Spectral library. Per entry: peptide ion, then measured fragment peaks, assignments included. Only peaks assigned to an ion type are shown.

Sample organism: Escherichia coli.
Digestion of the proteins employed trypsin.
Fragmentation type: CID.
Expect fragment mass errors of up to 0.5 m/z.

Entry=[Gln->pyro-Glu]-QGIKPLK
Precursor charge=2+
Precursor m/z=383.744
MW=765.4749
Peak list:
add_peak(129.11, 321) y1-H2O
add_peak(147.10, 173) y1
add_peak(242.20, 70) y2-H2O
add_peak(254.17, 55) a3
add_peak(260.18, 36) y2
add_peak(357.21, 999) y3
add_peak(358.14, 162) y3 iso1
add_peak(374.49, 360) precursor-H2O^2
add_peak(410.21, 66) b4
add_peak(485.29, 122) y4
add_peak(620.38, 538) b6
add_peak(621.38, 210) b6 iso1
add_peak(638.41, 127) y6-NH3
add_peak(639.34, 39) y6-NH3 iso1
add_peak(655.38, 49) y6
//
Match confidence: 99%

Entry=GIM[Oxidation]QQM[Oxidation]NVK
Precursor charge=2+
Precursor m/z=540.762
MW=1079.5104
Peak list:
add_peak(246.19, 27) y2
add_peak(318.20, 97) b3
add_peak(360.25, 63) y3
add_peak(361.16, 11) y3 iso1
add_peak(446.25, 38) b4
add_peak(455.70, 999) y7^2
add_peak(507.26, 150) y4
add_peak(557.23, 22) b5-NH3
add_peak(574.27, 69) b5
add_peak(575.26, 12) b5 iso1
add_peak(635.36, 134) y5
add_peak(636.34, 38) y5 iso1
add_peak(721.32, 47) b6
add_peak(722.25, 14) b6 iso1
add_peak(746.36, 29) y6-NH3
add_peak(763.37, 318) y6
add_peak(764.39, 111) y6 iso1
add_peak(835.35, 36) b7
add_peak(836.35, 11) b7 iso1
add_peak(910.45, 98) y7
add_peak(911.41, 41) y7 iso1
add_peak(917.40, 105) b8-NH3
add_peak(918.40, 40) b8-NH3 iso1
add_peak(934.45, 175) b8
add_peak(935.39, 71) b8 iso1
//
Match confidence: 99%

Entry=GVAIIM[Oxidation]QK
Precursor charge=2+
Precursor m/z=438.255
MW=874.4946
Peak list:
add_peak(129.16, 104) a2 or y1-H2O
add_peak(157.09, 203) b2
add_peak(228.16, 273) b3
add_peak(313.20, 258) a4
add_peak(341.20, 463) b4
add_peak(360.35, 553) y6^2
add_peak(422.22, 314) y3
add_peak(428.95, 500) precursor-H2O^2
add_peak(454.32, 210) b5
add_peak(455.34, 50) b5 iso1
add_peak(518.22, 50) y4-NH3
add_peak(535.27, 999) y4
add_peak(536.30, 243) y4 iso1
add_peak(601.31, 57) b6
add_peak(648.33, 437) y5
add_peak(649.37, 179) y5 iso1
add_peak(719.39, 754) y6
add_peak(720.44, 307) y6 iso1
add_peak(729.32, 70) b7
//
Match confidence: 99%

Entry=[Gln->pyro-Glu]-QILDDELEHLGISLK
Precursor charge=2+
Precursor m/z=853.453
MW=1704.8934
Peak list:
add_peak(517.27, 950) y5
add_peak(627.31, 336) y11^2
add_peak(630.29, 599) y6
add_peak(697.29, 456) b6
add_peak(741.55, 484) y13^2
add_peak(767.32, 999) y7
add_peak(844.71, 972) precursor-H2O^2
add_peak(896.45, 863) y8
add_peak(1009.41, 583) y9
add_peak(1076.60, 558) b9
add_peak(1077.42, 354) b9 iso1
add_peak(1138.61, 498) y10
add_peak(1189.62, 521) b10
add_peak(1359.66, 764) b12
//
Match confidence: 99%